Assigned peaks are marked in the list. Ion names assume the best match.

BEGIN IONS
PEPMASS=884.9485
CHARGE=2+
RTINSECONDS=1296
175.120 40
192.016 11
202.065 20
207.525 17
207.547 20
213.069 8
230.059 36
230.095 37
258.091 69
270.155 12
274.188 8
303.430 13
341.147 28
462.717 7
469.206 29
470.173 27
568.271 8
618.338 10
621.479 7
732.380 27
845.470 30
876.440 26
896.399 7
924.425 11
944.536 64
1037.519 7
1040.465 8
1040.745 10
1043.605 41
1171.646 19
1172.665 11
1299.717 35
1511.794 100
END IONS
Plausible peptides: not identified
Measured neutral mass: 1767.882 Da

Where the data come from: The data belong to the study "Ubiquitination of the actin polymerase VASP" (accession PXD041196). Species: Homo sapiens. The study maps ubiquitination sites on the actin polymerase VASP. Myc-tagged human VASP was expressed in HEK293 cells treated with the proteasome inhibitor MG-132, immunoprecipitated, gel-purified and digested with ArgC or trypsin to identify ubiquitinated lysines. Conditions of this sample: strain: HEK293; material: immunoprecipitated Myc-VASP gel band; genotype: overexpression of Myc-tagged human VASP; treatment: MG-132; dose: 10 µM; time: 1 h; extract: Myc immunoprecipitation. The enzyme used for digestion was trypsin. Which instrument and fragmentation? Q Exactive HF and HCD.